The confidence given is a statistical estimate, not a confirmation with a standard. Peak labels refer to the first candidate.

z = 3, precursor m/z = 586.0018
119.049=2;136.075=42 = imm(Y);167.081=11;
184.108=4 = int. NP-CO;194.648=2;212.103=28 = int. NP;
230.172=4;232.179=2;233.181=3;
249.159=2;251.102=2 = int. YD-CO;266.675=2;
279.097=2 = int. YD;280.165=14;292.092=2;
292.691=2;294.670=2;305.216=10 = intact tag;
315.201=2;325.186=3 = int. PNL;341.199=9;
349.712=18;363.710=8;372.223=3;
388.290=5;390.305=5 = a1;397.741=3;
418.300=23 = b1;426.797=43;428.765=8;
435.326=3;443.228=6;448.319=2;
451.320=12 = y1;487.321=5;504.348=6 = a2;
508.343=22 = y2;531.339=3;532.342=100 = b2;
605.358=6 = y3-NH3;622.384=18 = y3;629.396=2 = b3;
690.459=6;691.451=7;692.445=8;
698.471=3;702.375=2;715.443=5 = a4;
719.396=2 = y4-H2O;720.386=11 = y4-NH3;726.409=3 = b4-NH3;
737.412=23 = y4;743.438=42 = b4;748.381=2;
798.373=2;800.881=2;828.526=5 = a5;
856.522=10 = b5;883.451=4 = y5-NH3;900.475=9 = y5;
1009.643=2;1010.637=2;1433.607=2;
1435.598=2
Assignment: [+304.2071]-LNPNLYDNGK[+304.2071]
Confidence: 0.99
Elemental formula: C66[13C]14H128N16[15N]4O23
Precursor error: +1.3 ppm
Intensity explained: 66%
Cleavages seen: 9 of 9
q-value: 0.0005
Taxon: Homo sapiens
Precursor neutral mass: 1754.984 Da

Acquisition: The sample originates from Homo sapiens. Recorded for this sample: material: cells. Peptides were produced with trypsin as the protease. Tandem mass spectra were obtained by HCD.